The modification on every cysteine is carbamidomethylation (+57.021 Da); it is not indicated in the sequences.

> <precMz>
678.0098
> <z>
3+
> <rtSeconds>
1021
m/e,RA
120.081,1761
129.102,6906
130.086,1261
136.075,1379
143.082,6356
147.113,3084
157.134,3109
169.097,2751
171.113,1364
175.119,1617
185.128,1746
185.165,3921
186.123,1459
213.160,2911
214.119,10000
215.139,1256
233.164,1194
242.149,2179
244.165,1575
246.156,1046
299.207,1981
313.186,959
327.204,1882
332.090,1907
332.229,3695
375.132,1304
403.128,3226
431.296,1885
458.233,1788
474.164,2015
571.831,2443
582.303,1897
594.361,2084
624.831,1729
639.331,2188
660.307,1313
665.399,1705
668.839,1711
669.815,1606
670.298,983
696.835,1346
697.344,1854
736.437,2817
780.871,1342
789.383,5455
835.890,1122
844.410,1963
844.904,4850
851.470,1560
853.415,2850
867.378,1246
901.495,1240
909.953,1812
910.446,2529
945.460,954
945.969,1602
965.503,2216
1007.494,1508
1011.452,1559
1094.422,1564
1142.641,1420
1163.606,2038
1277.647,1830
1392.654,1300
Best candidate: AAALQGQDGGPTNDAAYVGKK
Confidence: 0.99
Precursor error: +2.7 ppm
Share of listed intensity explained: 62%
Cleavages seen: 15 of 20
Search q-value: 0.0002
Precursor neutral mass: 2031.008 Da
Order taken from the database: G6-Q7, P11-T12, G19-K20
Labelled peaks: 214.12 b3+, 129.10 y1-H2O+, 143.08 b2+, 789.38 y16++, 844.90 y17-NH3++, 332.23 y3+, 157.13 int(AL-CO), 147.11 y1+, 853.42 y17++, 736.44 y7+, 965.50 y9+, 639.33 y13++, 242.15 int(LQ), 594.36 y5+, 1163.61 y11+, 299.21 a4+, 844.41 y17-H2O++, 582.30 y11++, 431.30 y4+, 327.20 b4+, 1277.65 y13+, 909.95 y18++, 185.13 int(AL), 665.40 y6+, 945.97 y19++ isotope, 851.47 y8+, 186.12 a3+, 136.08 Y immonium, 696.84 y14++, 780.87 y16-NH3++, 130.09 y1-NH3+, 313.19 int(ALQ), 945.46 y19++

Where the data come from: Protease for the digest: trypsin. Spectra were acquired by HCD fragmentation.